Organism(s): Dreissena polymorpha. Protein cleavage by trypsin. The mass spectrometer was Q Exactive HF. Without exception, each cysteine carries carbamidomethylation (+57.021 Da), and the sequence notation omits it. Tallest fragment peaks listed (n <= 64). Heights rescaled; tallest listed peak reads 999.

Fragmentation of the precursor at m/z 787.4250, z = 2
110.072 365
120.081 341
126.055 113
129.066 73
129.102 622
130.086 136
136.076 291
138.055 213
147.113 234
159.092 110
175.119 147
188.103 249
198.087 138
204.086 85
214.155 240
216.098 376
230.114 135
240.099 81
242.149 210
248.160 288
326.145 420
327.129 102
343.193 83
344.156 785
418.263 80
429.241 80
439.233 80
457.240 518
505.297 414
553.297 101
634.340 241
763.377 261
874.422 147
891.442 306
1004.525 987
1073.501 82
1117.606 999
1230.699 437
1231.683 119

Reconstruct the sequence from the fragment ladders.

Precursor m/z 787.4250, charge 2+, neutral mass 1572.835 Da.

Take water plus a proton (19.018) as the start and read the y series from the C-terminus:
y1 147.113: +128.095 = K
y2 248.160: +101.047 = T
y4 418.263: +170.103 = possibly A + V, or G + L/I
y5 505.297: +87.034 = S
y6 634.340: +129.043 = E
y7 763.377: +129.037 = E
y8 891.442: +128.065 = Q
y9 1004.525: +113.083 = L/I
y10 1117.606: +113.081 = L/I
y11 1230.699: +113.093 = L/I
The gap from the last y ion to the whole peptide (MH+) is 343.14, which corresponds to a stretch of undetermined residues

b ladder as read from the N-terminus, with a proton (1.007) as the base:
b2 216.098: +215.091 = possibly N + T, or Q + S
b3 344.156: +128.058 = Q
b4 457.240: +113.084 = L/I

These steps get as far as <gap 215.091>QLLLQEES<gap 170.103>TK, leaving the gaps open. L = Leu or Ile.

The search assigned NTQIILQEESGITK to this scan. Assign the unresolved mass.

215.091 Da is NT, whose residues add up to 215.091.
170.103 Da is GI, whose residues add up to 170.106.
Peptide mass: 1572.836 Da (calculated).

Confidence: 99%
Peak labels:
* 129.102 = y(1)-H2O+
* 130.086 = y(1)-NH3+
* 147.113 = y(1)+
* 188.103 = a(2)+
* 198.087 = b(2)-H2O+
* 214.155 = int QI-CO
* 216.098 = b(2)+
* 230.114 = int TQ
* 242.149 = int QI
* 248.160 = y(2)+
* 326.145 = b(3)-H2O+
* 327.129 = b(3)-NH3+
* 344.156 = b(3)+
* 418.263 = y(4)+
* 439.233 = b(4)-H2O+
* 457.240 = b(4)+
* 505.297 = y(5)+
* 553.297 = b(5)-NH3+
* 634.340 = y(6)+
* 763.377 = y(7)+
* 874.422 = y(8)-NH3+
* 891.442 = y(8)+
* 1004.525 = y(9)+
* 1117.606 = y(10)+
* 1230.699 = y(11)+